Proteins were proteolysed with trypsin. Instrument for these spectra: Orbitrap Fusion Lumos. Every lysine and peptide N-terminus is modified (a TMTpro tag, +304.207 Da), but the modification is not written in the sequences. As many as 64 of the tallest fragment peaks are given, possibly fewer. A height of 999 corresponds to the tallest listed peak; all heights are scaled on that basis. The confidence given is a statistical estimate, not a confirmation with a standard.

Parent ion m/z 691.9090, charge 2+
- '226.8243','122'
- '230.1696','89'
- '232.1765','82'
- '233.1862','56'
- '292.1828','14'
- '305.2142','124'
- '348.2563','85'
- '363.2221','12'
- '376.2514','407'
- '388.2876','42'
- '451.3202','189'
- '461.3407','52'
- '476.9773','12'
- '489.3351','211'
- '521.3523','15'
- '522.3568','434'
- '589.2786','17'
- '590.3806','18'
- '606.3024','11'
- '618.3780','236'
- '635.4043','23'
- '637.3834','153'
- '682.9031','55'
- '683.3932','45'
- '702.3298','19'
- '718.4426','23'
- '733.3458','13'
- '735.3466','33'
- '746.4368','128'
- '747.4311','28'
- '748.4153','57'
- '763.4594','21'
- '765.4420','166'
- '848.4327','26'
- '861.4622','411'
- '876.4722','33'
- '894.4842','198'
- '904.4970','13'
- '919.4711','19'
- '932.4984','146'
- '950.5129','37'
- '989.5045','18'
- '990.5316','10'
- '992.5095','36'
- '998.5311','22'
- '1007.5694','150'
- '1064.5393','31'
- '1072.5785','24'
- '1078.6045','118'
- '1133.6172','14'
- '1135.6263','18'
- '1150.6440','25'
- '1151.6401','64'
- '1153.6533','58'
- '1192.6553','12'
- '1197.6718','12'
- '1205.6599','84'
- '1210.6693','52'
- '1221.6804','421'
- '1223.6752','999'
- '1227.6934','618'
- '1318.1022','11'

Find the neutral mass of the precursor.
Mass (neutral) 1381.803 Da, computed as (m/z − 1.00728) × 2.

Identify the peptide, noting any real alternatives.
AIEQDAK, very high

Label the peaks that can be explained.
305.21	whole tag
348.26	a(1)
376.25	b(1)
451.32	y(1)
461.34	a(2)
489.34	b(2)
522.36	y(2)
590.38	a(3)
618.38	b(3)
637.38	y(3)
682.90	parent-H2O++
683.39	parent-NH3++
718.44	a(4)
746.44	b(4)
747.43	y(4)-H2O
748.42	y(4)-NH3
765.44	y(4)
861.46	b(5)
876.47	y(5)-H2O
894.48	y(5)
932.50	b(6)
1007.57	y(6)

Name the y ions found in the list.
y1, y2, y3, y4, y5 and y6.

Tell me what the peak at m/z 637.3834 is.
The peak at m/z 637.3834 is assigned to y(3), which represents the last 3 residues (DAK), charge 1+.